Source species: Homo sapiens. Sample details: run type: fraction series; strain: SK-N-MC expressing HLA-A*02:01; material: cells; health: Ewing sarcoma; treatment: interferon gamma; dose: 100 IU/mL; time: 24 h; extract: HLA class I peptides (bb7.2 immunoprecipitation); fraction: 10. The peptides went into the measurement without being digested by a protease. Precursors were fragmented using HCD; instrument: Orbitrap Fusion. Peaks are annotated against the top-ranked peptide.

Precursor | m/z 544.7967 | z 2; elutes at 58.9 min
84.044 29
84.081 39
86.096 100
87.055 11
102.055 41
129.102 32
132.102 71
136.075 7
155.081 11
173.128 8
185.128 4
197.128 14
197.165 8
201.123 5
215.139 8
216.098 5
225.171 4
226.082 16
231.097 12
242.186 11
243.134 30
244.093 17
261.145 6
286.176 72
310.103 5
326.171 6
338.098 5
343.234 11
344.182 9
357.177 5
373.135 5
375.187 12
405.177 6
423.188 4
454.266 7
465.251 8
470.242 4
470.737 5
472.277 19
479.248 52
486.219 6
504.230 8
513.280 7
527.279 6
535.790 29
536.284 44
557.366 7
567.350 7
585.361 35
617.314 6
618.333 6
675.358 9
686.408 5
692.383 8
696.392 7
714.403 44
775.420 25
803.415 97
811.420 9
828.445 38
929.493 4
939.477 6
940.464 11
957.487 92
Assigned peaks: 132.102: y(1) +L; 261.145: y(2) +E; 375.187: y(3) +N; 504.230: y(4) +E; 617.314: y(5) +L; 242.186: b(2) +KL; 343.234: b(3) +T; 472.277: b(4) +E; 585.361: b(5) +L; 714.403: b(6) +E; 828.445: b(7) +N; 957.487: b(8) +E; 479.248: b(8)^2; 243.134: y(2)-18; 357.177: y(3)-18; 486.219: y(4)-18; 454.266: b(4)-18; 567.350: b(5)-18; 696.392: b(6)-18; 811.420: b(7)-17; 939.477: b(8)-18; 940.464: b(8)-17; 470.242: b(8)-18^2; 470.737: b(8)-17^2; 557.366: a(5); 686.408: a(6); 929.493: a(8); 535.790: precursor-18^2; 536.284: precursor-17^2; 197.128: int LT-18; 215.139: int LT; 216.098: int EN-28; 226.082: int EN-18; 231.097: int TE; 244.093: int EN; 326.171: int LTE-18; 344.182: int LTE; 373.135: int ENE; 84.044: immonium E-18; 84.081: immonium K-17; 86.096: immonium L/I; 87.055: immonium N; 102.055: immonium E
Suggested sequence: KLTELENEL
Certainty: almost certain, 99%
Close rivals: n/a
Modifications: none | Calculated mass: 1087.5761 Da | Error: +2.5 ppm | Share of listed intensity explained: 73% | Cleavages seen: 7 of 8 | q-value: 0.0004 | Protein match: Afadin (AFDN, P55196) | Position in protein: 1813-1821 | Observed mass: 1087.579 Da